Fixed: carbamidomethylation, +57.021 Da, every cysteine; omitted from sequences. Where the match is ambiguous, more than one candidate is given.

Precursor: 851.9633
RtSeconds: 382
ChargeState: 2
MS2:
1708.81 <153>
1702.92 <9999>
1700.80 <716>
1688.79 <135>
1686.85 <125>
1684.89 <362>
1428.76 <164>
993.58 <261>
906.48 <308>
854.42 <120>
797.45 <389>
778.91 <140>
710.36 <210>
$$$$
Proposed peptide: ATGQSHKPVPPTQVQK (strong, 90%)
Formula: C74H123N23O23; Calculated monoisotopic mass: 1701.9162 Da; Error: -2.4 ppm; Cleavages seen: 4 of 15; Source protein: Calcium-dependent secretion activator 1 (Cadps, Q80TJ1); Protein positions: 620-635; Taxon: Mus musculus; Observed mass: 1701.912 Da; Residues whose order the peaks leave open: A1-K7, P8-V9, P10-V14
Peak identities: 797.45 = y7, 993.58 = y9, 710.36 = b7, 906.48 = b9, 1428.76 = b14, 778.91 = b15^2, 1702.92 = precursor

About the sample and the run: Taxon: Mus musculus. Sample conditions: extract: BONCAT-labelled protein enrichment (DBCO beads). The proteins were cleaved with trypsin. The mass spectrometer used for acquisition was timsTOF Pro.